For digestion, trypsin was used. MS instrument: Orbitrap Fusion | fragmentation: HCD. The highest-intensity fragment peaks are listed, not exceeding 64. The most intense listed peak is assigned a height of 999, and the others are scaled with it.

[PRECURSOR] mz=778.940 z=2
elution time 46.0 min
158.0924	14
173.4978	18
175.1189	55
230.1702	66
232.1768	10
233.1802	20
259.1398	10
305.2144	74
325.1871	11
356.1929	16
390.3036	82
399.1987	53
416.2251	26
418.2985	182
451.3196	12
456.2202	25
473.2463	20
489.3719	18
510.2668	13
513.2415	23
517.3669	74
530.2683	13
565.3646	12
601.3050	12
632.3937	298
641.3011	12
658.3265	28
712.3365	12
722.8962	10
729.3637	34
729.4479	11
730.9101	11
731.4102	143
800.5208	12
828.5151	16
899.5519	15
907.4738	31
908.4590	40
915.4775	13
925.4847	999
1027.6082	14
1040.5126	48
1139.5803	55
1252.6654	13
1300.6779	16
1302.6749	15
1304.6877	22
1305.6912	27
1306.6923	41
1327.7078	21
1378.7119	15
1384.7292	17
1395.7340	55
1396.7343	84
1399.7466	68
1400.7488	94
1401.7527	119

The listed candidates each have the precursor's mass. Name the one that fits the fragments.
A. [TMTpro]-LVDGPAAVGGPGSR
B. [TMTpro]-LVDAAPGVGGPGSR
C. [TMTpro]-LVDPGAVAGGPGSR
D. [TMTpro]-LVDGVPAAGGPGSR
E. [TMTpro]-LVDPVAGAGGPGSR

Option E: [TMTpro]-LVDPVAGAGGPGSR.

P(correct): 99%
Labelled peaks: 175.1189 y(1), 416.2251 y(4), 473.2463 y(5), 530.2683 y(6), 601.3050 y(7), 658.3265 y(8), 729.3637 y(9), 925.4847 y(11), 1040.5126 y(12), 1139.5803 y(13), 418.2985 b(1), 517.3669 b(2), 632.3937 b(3), 729.4479 b(4), 828.5151 b(5), 899.5519 b(6), 1027.6082 b(8), 158.0924 y(1)-NH3, 399.1987 y(4)-NH3, 456.2202 y(5)-NH3, 513.2415 y(6)-NH3, 641.3011 y(8)-NH3, 712.3365 y(9)-NH3, 907.4738 y(11)-H2O, 908.4590 y(11)-NH3, 390.3036 a(1), 489.3719 a(2), 800.5208 a(5), 325.1871 internal PVAG, 305.2144 tag ion